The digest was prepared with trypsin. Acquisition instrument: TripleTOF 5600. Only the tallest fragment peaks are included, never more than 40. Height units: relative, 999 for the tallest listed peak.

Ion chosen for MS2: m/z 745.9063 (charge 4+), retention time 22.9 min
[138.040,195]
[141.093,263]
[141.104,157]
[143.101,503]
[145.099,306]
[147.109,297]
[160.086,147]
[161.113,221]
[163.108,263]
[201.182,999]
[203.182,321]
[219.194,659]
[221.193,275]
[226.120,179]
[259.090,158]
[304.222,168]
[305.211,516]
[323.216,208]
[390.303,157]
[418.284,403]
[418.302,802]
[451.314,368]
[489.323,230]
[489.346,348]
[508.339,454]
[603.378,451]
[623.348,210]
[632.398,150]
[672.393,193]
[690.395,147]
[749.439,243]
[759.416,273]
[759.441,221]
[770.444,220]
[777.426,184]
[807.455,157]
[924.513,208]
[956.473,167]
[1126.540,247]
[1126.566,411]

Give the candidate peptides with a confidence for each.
{"(itraq8)-LANSSFSDLQK(itraq8)PQGEFDGK(itraq8)": 0.99}

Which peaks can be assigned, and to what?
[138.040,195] [n/a]
[141.093,263] [n/a]
[141.104,157] [n/a]
[143.101,503] [n/a]
[145.099,306] [n/a]
[147.109,297] [n/a]
[160.086,147] [n/a]
[161.113,221] [n/a]
[163.108,263] [n/a]
[201.182,999] [n/a]
[203.182,321] [n/a]
[219.194,659] [n/a]
[221.193,275] [n/a]
[226.120,179] [n/a]
[259.090,158] [n/a]
[304.222,168] [n/a]
[305.211,516] [tag ion]
[323.216,208] [n/a]
[390.303,157] [a1]
[418.284,403] [n/a]
[418.302,802] [b1]
[451.314,368] [y1]
[489.323,230] [n/a]
[489.346,348] [n/a]
[508.339,454] [y2]
[603.378,451] [b3]
[623.348,210] [n/a]
[632.398,150] [n/a]
[672.393,193] [b4-H2O]
[690.395,147] [b4]
[749.439,243] [n/a]
[759.416,273] [n/a]
[759.441,221] [b5-H2O]
[770.444,220] [y4]
[777.426,184] [b5]
[807.455,157] [y9(2+)]
[924.513,208] [b6]
[956.473,167] [n/a]
[1126.540,247] [n/a]
[1126.566,411] [b8]

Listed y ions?
y1, y2, y4 and y9.